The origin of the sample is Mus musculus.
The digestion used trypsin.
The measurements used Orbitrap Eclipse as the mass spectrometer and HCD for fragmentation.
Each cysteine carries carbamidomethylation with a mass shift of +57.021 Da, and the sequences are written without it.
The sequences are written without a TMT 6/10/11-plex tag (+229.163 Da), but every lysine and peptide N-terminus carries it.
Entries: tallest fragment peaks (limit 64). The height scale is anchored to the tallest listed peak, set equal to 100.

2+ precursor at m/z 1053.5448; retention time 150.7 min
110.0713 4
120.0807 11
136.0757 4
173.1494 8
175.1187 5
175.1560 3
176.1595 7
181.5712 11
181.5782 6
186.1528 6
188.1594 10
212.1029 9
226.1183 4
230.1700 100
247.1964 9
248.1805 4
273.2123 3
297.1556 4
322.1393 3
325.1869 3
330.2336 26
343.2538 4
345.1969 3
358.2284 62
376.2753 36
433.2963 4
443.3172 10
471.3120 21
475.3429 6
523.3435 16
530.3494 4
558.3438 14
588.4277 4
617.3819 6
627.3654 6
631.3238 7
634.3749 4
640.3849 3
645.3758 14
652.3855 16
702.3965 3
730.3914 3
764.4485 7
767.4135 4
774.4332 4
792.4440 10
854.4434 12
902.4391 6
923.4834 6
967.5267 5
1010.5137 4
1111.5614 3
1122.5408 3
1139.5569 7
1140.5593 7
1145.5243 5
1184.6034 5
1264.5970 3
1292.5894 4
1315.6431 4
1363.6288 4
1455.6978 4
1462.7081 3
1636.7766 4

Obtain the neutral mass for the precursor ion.
2105.075 Da. Working: subtract the proton mass 1.00728 from the m/z, then multiply by 2.

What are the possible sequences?
QISSFMSEISDEFK
Conf.: confident, 99%

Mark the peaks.
120.08 (F immonium), 230.17 (cleaved tag), 322.14 (internal-SSF), 330.23 (a1+), 358.23 (b1+), 376.28 (y1+), 443.32 (a2+), 471.31 (b2+), 523.34 (y2+), 530.35 (a3+), 558.34 (b3+), 617.38 (a4+), 627.37 (b4-H2O+), 634.37 (y3-H2O+), 645.38 (b4+), 652.39 (y3+), 764.45 (a5+), 767.41 (y4+), 774.43 (b5-H2O+), 792.44 (b5+), 854.44 (y5+), 923.48 (b6+), 967.53 (y6+), 1010.51 (b7+), 1111.56 (a8+), 1122.54 (b8-NH3+), 1139.56 (b8+), 1140.56 (b8+ 13C)

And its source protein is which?
Coatomer subunit gamma-1 (Copg1, Q9QZE5), residues 363 to 376.

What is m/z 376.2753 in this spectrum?
What appears at m/z 376.2753 is y1+, namely the last residue (K), charge 1+.

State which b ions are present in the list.
b1, b2, b3, b4, b5, b6, b7 and b8.